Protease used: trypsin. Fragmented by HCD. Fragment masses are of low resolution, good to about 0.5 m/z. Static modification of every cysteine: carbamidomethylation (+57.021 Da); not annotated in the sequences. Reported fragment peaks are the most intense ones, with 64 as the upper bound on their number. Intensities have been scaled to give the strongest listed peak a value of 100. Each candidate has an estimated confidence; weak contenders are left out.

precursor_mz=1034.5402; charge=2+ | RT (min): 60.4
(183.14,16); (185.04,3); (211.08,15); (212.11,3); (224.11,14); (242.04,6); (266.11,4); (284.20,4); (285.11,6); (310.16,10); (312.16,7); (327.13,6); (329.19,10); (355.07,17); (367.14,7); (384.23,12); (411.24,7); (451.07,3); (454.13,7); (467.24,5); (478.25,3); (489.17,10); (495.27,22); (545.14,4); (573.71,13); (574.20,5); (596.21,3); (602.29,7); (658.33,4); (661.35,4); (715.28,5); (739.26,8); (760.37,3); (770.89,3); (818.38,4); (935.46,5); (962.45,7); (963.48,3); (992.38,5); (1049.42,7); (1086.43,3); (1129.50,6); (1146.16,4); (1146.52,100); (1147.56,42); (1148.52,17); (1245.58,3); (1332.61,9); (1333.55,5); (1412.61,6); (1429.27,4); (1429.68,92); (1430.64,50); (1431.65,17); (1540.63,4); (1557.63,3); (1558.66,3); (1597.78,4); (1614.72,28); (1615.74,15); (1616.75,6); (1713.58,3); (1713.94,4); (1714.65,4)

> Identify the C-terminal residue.
Residue: arginine (R).

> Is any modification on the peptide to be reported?
Yes, carbamylation on the N-terminus.

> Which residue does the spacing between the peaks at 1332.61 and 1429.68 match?
For a gap of 97.07, the match is proline (P), with residue mass 97.05.

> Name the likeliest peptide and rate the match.
(+43.01)-TPIVGQPSVPGGPVHLCPGR (90%)

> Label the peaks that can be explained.
224.11 b2-H2O; 242.04 b2; 312.16 y3-NH3; 327.13 a3; 329.19 y3; 355.07 b3; 454.13 b4; 489.17 y4; 573.71 y11²⁺; 602.29 y5; 715.28 y14²⁺; 739.26 y6; 935.46 y8; 962.45 y19²⁺; 992.38 y9; 1049.42 y10; 1129.50 y11-NH3; 1146.52 y11; 1147.56 y11 iso1; 1245.58 y12; 1332.61 y13; 1333.55 y13 iso1; 1412.61 y14-NH3; 1429.68 y14; 1430.64 y14 iso1; 1540.63 y15-NH3; 1557.63 y15; 1558.66 y15 iso1; 1597.78 y16-NH3; 1614.72 y16; 1615.74 y16 iso1; 1713.94 y17

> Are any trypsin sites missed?
No site was missed.